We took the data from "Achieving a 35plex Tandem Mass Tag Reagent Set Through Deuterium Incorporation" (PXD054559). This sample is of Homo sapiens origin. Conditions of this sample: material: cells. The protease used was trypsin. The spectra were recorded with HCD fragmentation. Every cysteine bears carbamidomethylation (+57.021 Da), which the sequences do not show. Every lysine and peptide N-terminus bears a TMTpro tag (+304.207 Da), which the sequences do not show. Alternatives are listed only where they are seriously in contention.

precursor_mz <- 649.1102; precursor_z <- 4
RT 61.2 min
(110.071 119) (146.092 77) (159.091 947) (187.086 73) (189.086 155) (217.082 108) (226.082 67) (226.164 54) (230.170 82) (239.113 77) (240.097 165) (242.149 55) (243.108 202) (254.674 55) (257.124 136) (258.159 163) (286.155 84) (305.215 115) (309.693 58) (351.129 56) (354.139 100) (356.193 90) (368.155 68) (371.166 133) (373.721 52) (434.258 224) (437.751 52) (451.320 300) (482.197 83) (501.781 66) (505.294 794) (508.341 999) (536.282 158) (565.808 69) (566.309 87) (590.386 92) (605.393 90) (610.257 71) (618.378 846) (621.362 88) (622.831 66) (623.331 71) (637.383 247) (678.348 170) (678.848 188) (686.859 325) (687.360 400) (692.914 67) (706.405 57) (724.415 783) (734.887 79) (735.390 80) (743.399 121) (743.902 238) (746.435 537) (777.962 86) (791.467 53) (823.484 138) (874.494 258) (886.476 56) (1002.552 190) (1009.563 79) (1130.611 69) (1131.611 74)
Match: EAIQQQQNQLVWVSEGK (0.99)
Modifications: only the fixed ones | Molecular formula: C102[13C]14H187N27[15N]4O35 | Calculated monoisotopic mass: 2592.4157 Da | Precursor mass error: -1.5 ppm | Share of listed intensity explained: 68% | Bond coverage: 13 of 16 | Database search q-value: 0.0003 | Observed mass: 2592.412 Da
Matched peaks: 159.091 is imm W, 189.086 is internal SE-CO, 217.082 is internal SE, 226.164 is y1++, 242.149 is internal IQ, 243.108 is internal QN, 254.674 is y2++, 257.124 is internal QQ, 258.159 is internal VW-CO, 286.155 is internal VW, 305.215 is cleaved tag, 356.193 is internal NQL, 371.166 is internal QQN, 434.258 is b1+, 451.320 is y1+, 505.294 is b2+, 508.341 is y2+, 590.386 is a3+, 618.378 is b3+, 637.383 is y3+, 706.405 is y4-H2O+, 724.415 is y4+, 746.435 is b4+, 823.484 is y5+, 874.494 is b5+, 1002.552 is b6+, 1009.563 is y6+, 1130.611 is b7+, 1131.611 is b7+ isotope